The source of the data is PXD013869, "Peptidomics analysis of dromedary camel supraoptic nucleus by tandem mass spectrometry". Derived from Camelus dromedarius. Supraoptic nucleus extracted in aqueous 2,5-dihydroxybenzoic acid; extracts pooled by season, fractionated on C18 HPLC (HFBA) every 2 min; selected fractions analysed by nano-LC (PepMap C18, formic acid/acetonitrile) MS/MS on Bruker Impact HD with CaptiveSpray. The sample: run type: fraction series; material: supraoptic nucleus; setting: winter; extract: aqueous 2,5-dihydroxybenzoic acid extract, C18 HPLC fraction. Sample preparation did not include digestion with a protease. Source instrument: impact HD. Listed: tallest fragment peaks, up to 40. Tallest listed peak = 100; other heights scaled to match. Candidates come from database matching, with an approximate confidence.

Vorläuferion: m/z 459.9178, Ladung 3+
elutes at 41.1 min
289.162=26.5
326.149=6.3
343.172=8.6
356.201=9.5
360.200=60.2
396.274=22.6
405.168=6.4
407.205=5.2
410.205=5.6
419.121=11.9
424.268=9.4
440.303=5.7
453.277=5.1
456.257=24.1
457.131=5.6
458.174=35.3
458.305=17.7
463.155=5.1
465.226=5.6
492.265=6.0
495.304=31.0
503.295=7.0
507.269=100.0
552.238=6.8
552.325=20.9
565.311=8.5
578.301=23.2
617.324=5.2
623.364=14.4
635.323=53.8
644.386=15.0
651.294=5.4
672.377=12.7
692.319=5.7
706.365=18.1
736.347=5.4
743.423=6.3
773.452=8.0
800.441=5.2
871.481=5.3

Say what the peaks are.
360.200,y_3 +QRG
507.269,y_4 +F
578.301,y_5 +A
635.323,y_6 +G
706.365,y_7 +A
565.311,y_11(2+)
672.377,b_6
743.423,b_7 +A
800.441,b_8 +G
871.481,b_9 +A
343.172,y_3-17
644.386,a_6
424.268,int PRGI
495.304,int PRGIA
552.325,int PRGIAG

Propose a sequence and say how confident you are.
FTPRGIAGAFQRG (0.99)

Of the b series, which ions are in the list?
b6, b7, b8 and b9.

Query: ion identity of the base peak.
Peak m/z 507.269 -> y_4: the last 4 residues (FQRG), charge 1+.

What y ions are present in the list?
y3, y4, y5, y6, y7 and y11.